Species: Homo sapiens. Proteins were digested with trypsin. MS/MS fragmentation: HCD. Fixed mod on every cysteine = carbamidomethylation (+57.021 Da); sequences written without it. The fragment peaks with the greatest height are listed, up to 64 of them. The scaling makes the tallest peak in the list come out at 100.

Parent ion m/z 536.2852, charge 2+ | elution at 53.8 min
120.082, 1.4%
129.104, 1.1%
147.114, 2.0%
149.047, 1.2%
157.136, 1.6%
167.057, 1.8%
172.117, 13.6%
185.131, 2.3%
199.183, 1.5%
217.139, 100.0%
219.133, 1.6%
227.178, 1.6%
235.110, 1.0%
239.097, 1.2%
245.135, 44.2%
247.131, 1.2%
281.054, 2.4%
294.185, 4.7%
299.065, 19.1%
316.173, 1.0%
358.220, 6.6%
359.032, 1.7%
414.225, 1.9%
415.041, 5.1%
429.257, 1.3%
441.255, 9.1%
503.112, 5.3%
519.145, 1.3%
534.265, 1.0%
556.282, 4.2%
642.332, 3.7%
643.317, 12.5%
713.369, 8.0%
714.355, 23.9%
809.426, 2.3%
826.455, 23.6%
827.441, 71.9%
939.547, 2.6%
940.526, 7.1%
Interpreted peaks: 147.114: y1 | 294.185: y2 | 441.255: y3 | 556.282: y4 | 643.317: y5 | 714.355: y6 | 827.441: y7 | 414.225: y7²⁺ | 940.526: y8 | 245.135: b2 | 358.220: b3 | 429.257: b4 | 129.104: y1-H2O | 809.426: y7-H2O | 217.139: a2 | 157.136: int(LA-CO) | 185.131: int(LA) | 199.183: int(IL-CO) | 227.178: int(IL) | 120.082: imm F
Ranking:
1. MILASN(deam)FFK	0.99
Modified residues: deamidation on N6; Chemical formula: C51H78N10O13S; Calculated monoisotopic mass: 1070.5471 Da; Intensity explained: 76%; Protein: Cytosolic 10-formyltetrahydrofolate dehydrogenase (ALDH1L1, O75891); Protein positions: 299-307; Species: Homo sapiens; Observed mass: 1070.556 Da; Residues the ladder does not order: none